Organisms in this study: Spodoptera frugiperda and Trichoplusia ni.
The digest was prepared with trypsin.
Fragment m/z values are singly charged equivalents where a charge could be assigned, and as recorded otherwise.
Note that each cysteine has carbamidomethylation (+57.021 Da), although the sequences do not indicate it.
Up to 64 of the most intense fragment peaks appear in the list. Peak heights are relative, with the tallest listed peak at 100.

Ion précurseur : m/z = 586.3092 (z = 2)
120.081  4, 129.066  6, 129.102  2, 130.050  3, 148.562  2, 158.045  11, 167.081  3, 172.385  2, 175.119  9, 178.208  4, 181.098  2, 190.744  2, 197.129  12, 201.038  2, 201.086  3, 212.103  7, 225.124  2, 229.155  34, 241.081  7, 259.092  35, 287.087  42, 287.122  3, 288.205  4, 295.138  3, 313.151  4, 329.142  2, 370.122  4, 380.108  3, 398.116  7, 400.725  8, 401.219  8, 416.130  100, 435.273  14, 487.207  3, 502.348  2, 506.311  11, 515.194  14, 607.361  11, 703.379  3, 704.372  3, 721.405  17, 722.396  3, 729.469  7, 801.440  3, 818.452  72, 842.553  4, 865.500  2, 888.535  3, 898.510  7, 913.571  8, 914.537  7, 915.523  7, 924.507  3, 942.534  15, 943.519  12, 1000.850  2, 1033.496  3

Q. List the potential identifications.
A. (-17.03)-QIEPNTAFLR
Confidence in the match: almost certain
Next best: none found

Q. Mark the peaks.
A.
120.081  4 [immonium F], 129.066  6 [?], 129.102  2 [?], 130.050  3 [?], 148.562  2 [?], 158.045  11 [?], 167.081  3 [?], 172.385  2 [?], 175.119  9 [y1], 178.208  4 [?], 181.098  2 [?], 190.744  2 [?], 197.129  12 [a2], 201.038  2 [?], 201.086  3 [?], 212.103  7 [?], 225.124  2 [b2], 229.155  34 [?], 241.081  7 [?], 259.092  35 [?], 287.087  42 [?], 287.122  3 [?], 288.205  4 [y2], 295.138  3 [?], 313.151  4 [PNT internal], 329.142  2 [?], 370.122  4 [?], 380.108  3 [?], 398.116  7 [?], 400.725  8 [y7-H2O++], 401.219  8 [y7-NH3++], 416.130  100 [?], 435.273  14 [y3], 487.207  3 [?], 502.348  2 [?], 506.311  11 [y4], 515.194  14 [?], 607.361  11 [y5], 703.379  3 [y6-H2O], 704.372  3 [y6-NH3], 721.405  17 [y6], 722.396  3 [?], 729.469  7 [?], 801.440  3 [y7-NH3], 818.452  72 [y7], 842.553  4 [?], 865.500  2 [?], 888.535  3 [?], 898.510  7 [?], 913.571  8 [?], 914.537  7 [?], 915.523  7 [?], 924.507  3 [?], 942.534  15 [?], 943.519  12 [?], 1000.850  2 [?], 1033.496  3 [?]

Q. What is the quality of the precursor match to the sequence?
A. Theory gives m/z 586.3089; the error is then +0.4 ppm.

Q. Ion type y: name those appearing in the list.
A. y1, y2, y3, y4, y5, y6 and y7.